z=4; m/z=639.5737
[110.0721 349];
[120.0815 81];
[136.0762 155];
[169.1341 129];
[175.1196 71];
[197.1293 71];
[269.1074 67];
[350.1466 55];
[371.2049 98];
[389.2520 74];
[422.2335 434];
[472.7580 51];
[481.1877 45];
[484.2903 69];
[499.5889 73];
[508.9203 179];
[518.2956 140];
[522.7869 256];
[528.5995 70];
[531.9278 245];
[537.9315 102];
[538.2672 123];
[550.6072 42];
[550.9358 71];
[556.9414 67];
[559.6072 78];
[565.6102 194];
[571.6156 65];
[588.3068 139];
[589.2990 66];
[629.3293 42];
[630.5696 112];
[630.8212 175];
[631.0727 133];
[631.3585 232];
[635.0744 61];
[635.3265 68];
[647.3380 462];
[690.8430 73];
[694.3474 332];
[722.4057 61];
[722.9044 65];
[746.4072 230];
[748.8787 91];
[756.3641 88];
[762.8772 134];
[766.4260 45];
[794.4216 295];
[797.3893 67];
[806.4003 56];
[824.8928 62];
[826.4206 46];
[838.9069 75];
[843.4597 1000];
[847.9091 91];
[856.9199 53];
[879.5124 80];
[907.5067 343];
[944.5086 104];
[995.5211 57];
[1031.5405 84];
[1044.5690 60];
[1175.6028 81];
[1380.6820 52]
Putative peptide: RVDLFYLHMPDHSTPVEETLR
Assignment confidence: confident
Other possibilities: -
Modifications: none; Chemical formula: C114H175N31O34S; Theoretical neutral mass: 2554.2638 Da; Error: +0.7 ppm; Bonds covered: 16 of 20; Protein: Aldo-keto reductase family 7 member A3 (AKR7A3, O95154); Position in protein: 106-126; Organism: Homo sapiens; Measured neutral mass: 2554.266 Da; Residues the ladder does not order: R1-D3, P10-D11, T19-L20
Marked peaks: 843.4597 = y7, 647.3380 = y5, 422.2335 = y7^2, 110.0721 = immonium H, 907.5067 = b7, 694.3474 = b11^2, 794.4216 = b6, 522.7869 = b8^2, 631.3585 = b5, 746.4072 = y6, 508.9203 = b12^3, 136.0762 = immonium Y, 518.2956 = y4, 588.3068 = b9^2, 762.8772 = b12^2, 169.1341 = int(PV-CO), 538.2672 = b13^3 M+1, 944.5086 = y8, 537.9315 = b13^3, 371.2049 = b3, 847.9091 = b14-H2O^2, 756.3641 = y13^2, 1031.5405 = y9, 120.0815 = immonium F, 1175.6028 = b9, 879.5124 = a7, 389.2520 = y3, 690.8430 = y12^2, 175.1196 = y1, 197.1293 = int(PV), 484.2903 = b4, 635.3265 = prec-H2O^4 M+1, 269.1074 = int(HM), 797.3893 = b13-H2O^2, 571.6156 = b14^3, 824.8928 = y14^2, 635.0744 = prec-H2O^4, 1044.5690 = b8, 806.4003 = b13^2, 350.1466 = int(PDH), 856.9199 = b14^2, 1380.6820 = y12, 472.7580 = y8^2, 481.1877 = int(HMPD), 766.4260 = a6, 629.3293 = y5-H2O

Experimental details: The material is from Homo sapiens. The technique used to fragment the peptides was HCD.